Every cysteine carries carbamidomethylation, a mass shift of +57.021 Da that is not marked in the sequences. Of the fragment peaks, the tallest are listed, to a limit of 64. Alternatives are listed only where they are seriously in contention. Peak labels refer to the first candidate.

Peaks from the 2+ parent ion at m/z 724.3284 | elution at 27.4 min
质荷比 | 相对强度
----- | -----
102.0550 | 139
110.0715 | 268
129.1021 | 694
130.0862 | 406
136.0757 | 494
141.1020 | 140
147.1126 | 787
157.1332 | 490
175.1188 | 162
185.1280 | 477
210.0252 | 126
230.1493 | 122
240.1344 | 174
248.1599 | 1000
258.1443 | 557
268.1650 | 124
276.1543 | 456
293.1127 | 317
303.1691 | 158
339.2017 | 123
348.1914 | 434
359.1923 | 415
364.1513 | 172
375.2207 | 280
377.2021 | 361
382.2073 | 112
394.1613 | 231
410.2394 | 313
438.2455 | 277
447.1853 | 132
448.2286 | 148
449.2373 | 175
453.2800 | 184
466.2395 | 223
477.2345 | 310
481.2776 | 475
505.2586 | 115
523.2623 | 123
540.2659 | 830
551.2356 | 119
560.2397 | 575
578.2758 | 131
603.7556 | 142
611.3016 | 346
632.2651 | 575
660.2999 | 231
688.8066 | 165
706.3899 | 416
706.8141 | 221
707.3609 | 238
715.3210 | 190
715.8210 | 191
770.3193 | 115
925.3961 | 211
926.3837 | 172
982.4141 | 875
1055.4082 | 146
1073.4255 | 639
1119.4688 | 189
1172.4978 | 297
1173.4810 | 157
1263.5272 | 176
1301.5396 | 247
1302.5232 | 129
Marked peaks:
- 147.1126: y1
- 276.1543: y2
- 375.2207: y3
- 925.3961: y8
- 982.4141: y9
- 1119.4688: y10
- 560.2397: y10++
- 603.7556: y11++
- 1263.5272: y12
- 632.2651: y12++
- 688.8066: y13++
- 185.1280: b2
- 466.2395: b5
- 523.2623: b6
- 770.3193: b8
- 1073.4255: b11
- 1172.4978: b12
- 1301.5396: b13
- 129.1021: y1-H2O
- 130.0862: y1-NH3
- 258.1443: y2-H2O
- 551.2356: y10-H2O++
- 448.2286: b5-H2O
- 926.3837: b10-H2O
- 1055.4082: b11-H2O
- 157.1332: a2
- 438.2455: a5
- 715.3210: p-H2O++
- 102.0550: Imm-E
- 110.0715: Imm-H
- 715.8210: p-H2O++ 13C
Proposed sequence: ALGSHGSCSSEVEK
Estimated confidence: almost certain
Also possible: none
Precursor error: +0.9 ppm; Cleavages seen: 10 of 13; From protein: V-type proton ATPase subunit G 1 (Atp6v1g1, Q9CR51); Residues: 62-75; Observed mass: 1446.642 Da; Cleavage: one end was not made by the enzyme; Residues the ladder does not order: S7-C8, S9-E11

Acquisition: The sample was taken from Mus musculus. Recorded for this sample: genotype: wild type. Proteolysis was carried out with trypsin. Acquisition details: instrument Q Exactive Plus, fragmentation HCD.